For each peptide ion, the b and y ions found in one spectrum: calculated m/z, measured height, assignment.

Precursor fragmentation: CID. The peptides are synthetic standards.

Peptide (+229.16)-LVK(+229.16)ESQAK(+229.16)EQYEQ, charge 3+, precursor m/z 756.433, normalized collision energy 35
343.254  25 [b1]
400.294  17 [b3^2]
442.323  17 [b2]
464.815  92 [b4^2]
508.331  42 [b5^2]
572.361  83 [b6^2]
607.879  25 [b7^2]
734.859  8 [y10^2]
786.508  58 [b8^2]
851.029  92 [b9^2]
913.488  50 [y11^2]
915.059  92 [b10^2]
928.623  17 [b4]
963.023  75 [y12^2]
996.590  50 [b11^2]
1053.541  25 [y6]
1061.112  100 [b12^2]
1124.578  33 [y7]
1143.714  8 [b6]
1339.669  25 [y9]

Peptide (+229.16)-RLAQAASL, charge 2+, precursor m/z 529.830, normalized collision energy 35
219.134  15 [y2]
349.729  22 [b4^2]
385.248  46 [b5^2]
386.271  7 [b1]
420.766  100 [b6^2]
464.282  76 [b7^2]
489.267  2 [y5]
499.355  4 [b2]
570.393  7 [b3]
698.451  11 [b4]
769.488  13 [b5]
840.525  26 [b6]
927.557  7 [b7]

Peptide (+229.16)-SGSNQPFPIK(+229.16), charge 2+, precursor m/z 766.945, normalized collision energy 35
317.202  5 [b1]
374.224  3 [b2]
376.276  46 [y1]
461.256  5 [b3]
489.360  7 [y2]
575.299  26 [b4]
586.413  100 [y3]
703.357  89 [b5]
733.481  12 [y4]
800.410  7 [b6]
830.534  89 [y5]
947.478  57 [b7]
958.592  2 [y6]
1044.531  3 [b8]
1072.635  5 [y7]
1157.615  29 [b9]
1159.667  5 [y8]
1216.689  7 [y9]